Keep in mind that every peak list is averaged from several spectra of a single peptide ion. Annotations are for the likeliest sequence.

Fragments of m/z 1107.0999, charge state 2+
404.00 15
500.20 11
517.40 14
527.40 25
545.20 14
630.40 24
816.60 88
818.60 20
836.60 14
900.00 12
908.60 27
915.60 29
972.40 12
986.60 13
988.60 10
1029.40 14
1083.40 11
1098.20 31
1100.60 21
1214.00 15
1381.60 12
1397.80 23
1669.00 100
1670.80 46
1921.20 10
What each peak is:
404.00: y3
517.40: y4
630.40: y5
816.60: y7
915.60: y8
986.60: y9
1100.60: y10
1214.00: y11
1669.00: y15
908.60: y16^2+
1029.40: y19^2+
545.20: b6
1397.80: b14
500.20: y4-17
527.40: b6-18
1921.20: b19-17
972.40: y18^2+ or a10
1098.20: parent-18^2+
Suggested sequence: VGIGAFPTEQLNAVGELLQTR, probability 99%
Formula: C98H161N27O31
Theoretical neutral mass: 2212.1852 Da
Intensity explained: 80%
Bonds covered: 11 of 20
From protein: Adenylosuccinate synthetase isozyme 1 (adss1, Q6NSN5)
Location: 304-324
Residues whose order the peaks leave open: V1-G2, I3-A5, P7-Q10, G15-E16, Q19-R21

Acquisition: The material is from Danio rerio. The spectra were recorded with CID fragmentation. Fragments were measured at unit resolution, so match them within 0.5 m/z.